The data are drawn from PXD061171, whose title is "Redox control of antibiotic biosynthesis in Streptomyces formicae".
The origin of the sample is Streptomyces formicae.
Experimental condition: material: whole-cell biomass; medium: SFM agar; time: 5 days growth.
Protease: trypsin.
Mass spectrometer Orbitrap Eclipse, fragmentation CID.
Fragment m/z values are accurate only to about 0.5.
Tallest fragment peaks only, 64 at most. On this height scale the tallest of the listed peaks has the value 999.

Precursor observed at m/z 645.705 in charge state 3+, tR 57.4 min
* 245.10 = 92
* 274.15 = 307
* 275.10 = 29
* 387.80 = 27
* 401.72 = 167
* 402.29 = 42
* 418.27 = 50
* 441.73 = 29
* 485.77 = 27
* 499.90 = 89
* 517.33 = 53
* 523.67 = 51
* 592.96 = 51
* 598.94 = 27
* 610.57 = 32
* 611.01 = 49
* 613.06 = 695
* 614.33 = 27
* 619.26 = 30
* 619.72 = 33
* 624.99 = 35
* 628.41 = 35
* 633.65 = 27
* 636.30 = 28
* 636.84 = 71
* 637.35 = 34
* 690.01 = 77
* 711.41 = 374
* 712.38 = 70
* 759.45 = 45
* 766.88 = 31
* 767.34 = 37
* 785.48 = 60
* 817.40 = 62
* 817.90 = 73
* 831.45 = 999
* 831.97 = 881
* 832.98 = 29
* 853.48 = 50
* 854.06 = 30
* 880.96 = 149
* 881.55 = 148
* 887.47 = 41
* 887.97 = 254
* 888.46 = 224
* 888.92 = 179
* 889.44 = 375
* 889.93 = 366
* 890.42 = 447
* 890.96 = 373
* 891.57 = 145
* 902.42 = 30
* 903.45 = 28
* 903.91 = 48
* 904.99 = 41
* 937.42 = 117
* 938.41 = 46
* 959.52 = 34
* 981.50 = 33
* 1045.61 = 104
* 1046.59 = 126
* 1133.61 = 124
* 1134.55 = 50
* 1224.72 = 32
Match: [TMTpro]-LVERPVPEPGPGEVR
Certainty: firm, 99%
Modifications: a TMTpro tag on the N-terminus; Calculated monoisotopic mass: 1934.0910 Da; Intensity explained: 42%; Backbone bonds with an ion: 10 of 14; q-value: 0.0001; Protein's organism: Streptomyces formicae; Order taken from the database: E3-R4, P5-V6, P7-E8, P11-G12
What each peak is:
* 245.10 = 92 = n/a
* 274.15 = 307 = y2
* 275.10 = 29 = n/a
* 387.80 = 27 = n/a
* 401.72 = 167 = b4 2+
* 402.29 = 42 = n/a
* 418.27 = 50 = b1
* 441.73 = 29 = n/a
* 485.77 = 27 = n/a
* 499.90 = 89 = b6 2+
* 517.33 = 53 = b2
* 523.67 = 51 = n/a
* 592.96 = 51 = n/a
* 598.94 = 27 = n/a
* 610.57 = 32 = n/a
* 611.01 = 49 = n/a
* 613.06 = 695 = b8 2+
* 614.33 = 27 = y6
* 619.26 = 30 = n/a
* 619.72 = 33 = n/a
* 624.99 = 35 = n/a
* 628.41 = 35 = b3-H2O
* 633.65 = 27 = n/a
* 636.30 = 28 = n/a
* 636.84 = 71 = n/a
* 637.35 = 34 = n/a
* 690.01 = 77 = b10 2+
* 711.41 = 374 = y7
* 712.38 = 70 = y7 13C
* 759.45 = 45 = y14 2+
* 766.88 = 31 = b12 2+
* 767.34 = 37 = n/a
* 785.48 = 60 = b4-NH3
* 817.40 = 62 = n/a
* 817.90 = 73 = n/a
* 831.45 = 999 = b13 2+
* 831.97 = 881 = n/a
* 832.98 = 29 = n/a
* 853.48 = 50 = n/a
* 854.06 = 30 = n/a
* 880.96 = 149 = b14 2+
* 881.55 = 148 = n/a
* 887.47 = 41 = n/a
* 887.97 = 254 = n/a
* 888.46 = 224 = n/a
* 888.92 = 179 = n/a
* 889.44 = 375 = n/a
* 889.93 = 366 = n/a
* 890.42 = 447 = n/a
* 890.96 = 373 = n/a
* 891.57 = 145 = n/a
* 902.42 = 30 = n/a
* 903.45 = 28 = n/a
* 903.91 = 48 = n/a
* 904.99 = 41 = n/a
* 937.42 = 117 = y9
* 938.41 = 46 = y9 13C
* 959.52 = 34 = n/a
* 981.50 = 33 = n/a
* 1045.61 = 104 = n/a
* 1046.59 = 126 = n/a
* 1133.61 = 124 = y11
* 1134.55 = 50 = y11 13C
* 1224.72 = 32 = b8